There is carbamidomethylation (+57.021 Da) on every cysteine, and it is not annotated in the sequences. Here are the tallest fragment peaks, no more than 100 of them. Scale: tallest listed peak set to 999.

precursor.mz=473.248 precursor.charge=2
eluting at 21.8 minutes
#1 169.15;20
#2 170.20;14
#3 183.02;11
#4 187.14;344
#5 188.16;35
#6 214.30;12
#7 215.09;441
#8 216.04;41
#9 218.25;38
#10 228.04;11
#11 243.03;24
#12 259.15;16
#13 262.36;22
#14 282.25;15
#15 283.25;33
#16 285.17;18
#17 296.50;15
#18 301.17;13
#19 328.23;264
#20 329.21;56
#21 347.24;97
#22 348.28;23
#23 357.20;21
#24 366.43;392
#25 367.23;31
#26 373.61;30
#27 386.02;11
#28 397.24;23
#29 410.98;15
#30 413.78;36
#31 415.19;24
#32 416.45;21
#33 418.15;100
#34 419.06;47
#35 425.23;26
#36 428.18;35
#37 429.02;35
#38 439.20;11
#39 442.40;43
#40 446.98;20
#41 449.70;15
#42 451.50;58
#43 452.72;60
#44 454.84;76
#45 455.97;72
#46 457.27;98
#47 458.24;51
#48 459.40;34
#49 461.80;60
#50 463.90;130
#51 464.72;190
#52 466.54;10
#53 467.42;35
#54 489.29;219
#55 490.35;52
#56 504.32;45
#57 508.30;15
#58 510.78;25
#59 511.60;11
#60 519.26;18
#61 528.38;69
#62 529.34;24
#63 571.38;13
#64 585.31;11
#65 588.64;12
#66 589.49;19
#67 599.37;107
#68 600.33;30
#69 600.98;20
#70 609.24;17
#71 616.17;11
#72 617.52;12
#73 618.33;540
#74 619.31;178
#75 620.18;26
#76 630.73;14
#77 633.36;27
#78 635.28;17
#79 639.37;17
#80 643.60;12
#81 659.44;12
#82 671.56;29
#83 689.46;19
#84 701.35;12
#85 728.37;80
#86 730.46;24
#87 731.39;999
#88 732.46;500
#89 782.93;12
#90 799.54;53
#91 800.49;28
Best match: DVIEAAEAK
How sure: very high
Next best: n/a
Formula: C40H68N10O16
Explained intensity: 69%
From protein: 4-hydroxy-3-methylbut-2-enyl diphosphate reductase (ispH, A0AAC9W4U9)
Location: 79-87
Organism: Eubacterium limosum
Ions assigned: 187.14 (a2) | 215.09 (b2) | 218.25 (y2) | 328.23 (b3) | 347.24 (y3) | 366.43 (y7^2) | 418.15 (y4) | 457.27 (b4) | 489.29 (y5) | 490.35 (y5+i) | 528.38 (b5) | 529.34 (b5+i) | 599.37 (b6) | 618.33 (y6) | 619.31 (y6+i) | 728.37 (b7) | 731.39 (y7) | 732.46 (y7+i) | 799.54 (b8) | 800.49 (b8+i)

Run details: The analysed material came from Eubacterium limosum. Conditions of this sample: strain: ATCC 8486; material: cells; medium: defined medium with 50 mM proline betaine; treatment: growth substrate proline betaine. Digestion was done with trypsin. Instrument of acquisition: Orbitrap Fusion. Fragment m/z values are accurate only to about 0.5.